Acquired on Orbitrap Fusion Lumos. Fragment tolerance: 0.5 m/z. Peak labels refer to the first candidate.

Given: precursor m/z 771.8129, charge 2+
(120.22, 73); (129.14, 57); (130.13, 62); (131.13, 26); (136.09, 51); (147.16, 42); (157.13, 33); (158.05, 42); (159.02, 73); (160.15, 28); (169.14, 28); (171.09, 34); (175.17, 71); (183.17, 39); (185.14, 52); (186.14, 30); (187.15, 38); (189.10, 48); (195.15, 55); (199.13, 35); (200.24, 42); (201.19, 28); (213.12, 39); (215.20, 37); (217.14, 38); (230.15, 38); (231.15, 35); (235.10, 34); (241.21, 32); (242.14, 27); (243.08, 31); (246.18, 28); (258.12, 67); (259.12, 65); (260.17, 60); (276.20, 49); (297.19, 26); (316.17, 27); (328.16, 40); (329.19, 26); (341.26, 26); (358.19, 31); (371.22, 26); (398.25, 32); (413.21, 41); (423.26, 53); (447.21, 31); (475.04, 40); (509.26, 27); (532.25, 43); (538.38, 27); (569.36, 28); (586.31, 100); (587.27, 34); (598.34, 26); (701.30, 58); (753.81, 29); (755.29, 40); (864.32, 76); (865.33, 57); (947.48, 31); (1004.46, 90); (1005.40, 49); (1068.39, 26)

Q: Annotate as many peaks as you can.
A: y4 at 586.31; y6 at 864.32; F immonium at 120.22; y1 at 175.17; y5 at 701.30; b2-H2O at 195.15; y3 at 423.26; a2 at 185.14; Y immonium at 136.09; y2 at 276.20; b5 at 532.25; b3 at 328.16; b2 at 213.12; y4+i at 587.27; y1-H2O at 157.13; y4-NH3 at 569.36; y8 at 1068.39

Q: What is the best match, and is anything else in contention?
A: (-17.03)-QTDFGM(+15.99)YDYFTR
Probability correct: 0.99

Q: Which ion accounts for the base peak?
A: Peak at m/z 586.31, assigned y4: the last 4 residues (YFTR), charge 1+.

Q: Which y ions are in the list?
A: y1, y2, y3, y4, y5, y6 and y8.

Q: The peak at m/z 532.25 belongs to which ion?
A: That peak, m/z 532.25, is b5: the first 5 residues (QTDFG), charge 1+.